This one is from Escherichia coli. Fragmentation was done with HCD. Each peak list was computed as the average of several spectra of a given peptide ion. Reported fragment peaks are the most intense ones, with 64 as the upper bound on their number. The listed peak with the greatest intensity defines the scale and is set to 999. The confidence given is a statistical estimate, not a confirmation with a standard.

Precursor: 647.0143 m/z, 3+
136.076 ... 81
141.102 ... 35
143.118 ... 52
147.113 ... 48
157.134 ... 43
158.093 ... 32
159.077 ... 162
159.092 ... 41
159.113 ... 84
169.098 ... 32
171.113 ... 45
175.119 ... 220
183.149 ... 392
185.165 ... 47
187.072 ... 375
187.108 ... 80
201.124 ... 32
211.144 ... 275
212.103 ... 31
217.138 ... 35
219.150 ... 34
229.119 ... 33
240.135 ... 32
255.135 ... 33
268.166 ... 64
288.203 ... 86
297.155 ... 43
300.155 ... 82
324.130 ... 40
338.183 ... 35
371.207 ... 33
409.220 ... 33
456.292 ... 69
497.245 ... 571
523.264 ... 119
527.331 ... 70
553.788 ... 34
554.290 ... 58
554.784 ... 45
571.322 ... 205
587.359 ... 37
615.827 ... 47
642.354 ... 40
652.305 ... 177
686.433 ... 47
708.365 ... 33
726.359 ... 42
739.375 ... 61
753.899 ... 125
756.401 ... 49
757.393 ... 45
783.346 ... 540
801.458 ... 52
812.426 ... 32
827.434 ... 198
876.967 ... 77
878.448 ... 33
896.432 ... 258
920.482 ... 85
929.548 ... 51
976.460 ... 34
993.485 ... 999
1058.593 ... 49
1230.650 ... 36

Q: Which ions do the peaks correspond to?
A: 175.119 = y1, 587.359 = y5, 686.433 = y6, 801.458 = y7, 929.548 = y8, 1058.593 = y9, 753.899 = y13++, 827.434 = y14++, 876.967 = y15++, 920.482 = y16++, 187.108 = b2, 158.093 = y1-NH3, 169.098 = b2-H2O, 268.166 = b3-H2O, 159.113 = a2, 136.076 = immonium Y

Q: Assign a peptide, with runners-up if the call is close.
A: VSVFGYDLEKDVVNAKR
Probability correct: 99%
Other possibilities: none found

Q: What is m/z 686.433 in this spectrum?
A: Assignment for m/z 686.433: y6, i.e. the last 6 residues (VVNAKR), charge 1+.